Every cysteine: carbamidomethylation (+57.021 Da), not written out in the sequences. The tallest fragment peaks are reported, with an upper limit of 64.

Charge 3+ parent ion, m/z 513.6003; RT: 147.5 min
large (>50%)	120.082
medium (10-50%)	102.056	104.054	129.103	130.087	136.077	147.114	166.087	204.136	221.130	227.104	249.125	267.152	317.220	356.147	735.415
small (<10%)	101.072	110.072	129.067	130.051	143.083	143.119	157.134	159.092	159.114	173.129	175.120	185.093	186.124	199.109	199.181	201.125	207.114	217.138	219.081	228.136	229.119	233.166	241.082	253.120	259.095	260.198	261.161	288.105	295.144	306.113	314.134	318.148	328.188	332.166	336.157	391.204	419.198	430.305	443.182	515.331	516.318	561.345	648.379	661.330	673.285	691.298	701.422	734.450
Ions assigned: y1 +K (147.11) | y2 +G (204.14) | y3 +L (317.22) | y3++ (159.11) | y4 +I (430.31) | y5 +M (561.35) | y6 +S (648.38) | y7 +S (735.42) | b2 +TF (249.13) | b3 +S (336.16) | b6 +PEE (691.30) | y1-H2O (129.10) | y1-NH3 (130.09) | y2-H2O (186.12) | b3-H2O (318.15) | b6-H2O (673.29) | a2 (221.13) | IS-CO internal (173.13) | SP internal (185.09) | PE-CO internal (199.11) | IS internal (201.13) | SM internal (219.08) | PE internal (227.10) | EE-H2O internal (241.08) | EE internal (259.10) | SSM-H2O internal (288.11) | SSM internal (306.11) | SMI internal (332.17) | PEE internal (356.15) | ISSM internal (419.20) | SPEE internal (443.18) | immonium E (102.06) | immonium M (104.05) | immonium F (120.08)
Proposed peptides:
- TFSPEEISSMILGK (prob. 0.99)
Modifications: none
Calculated mass: 1537.7698 Da
Mass error: +6.0 ppm
Cleavages seen: 10 of 13
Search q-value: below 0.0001
Organism: Candida albicans
Neutral mass: 1537.779 Da
Order not shown by the fragments: T1-F2, P4-E6

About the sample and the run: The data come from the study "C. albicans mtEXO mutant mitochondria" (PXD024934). Origin (species): Candida albicans. Recorded for this sample: material: isolated mitochondria; extract: FASP trypsin digest. Enzyme: trypsin. Tandem mass spectra were obtained on LTQ Orbitrap Elite by means of HCD fragmentation.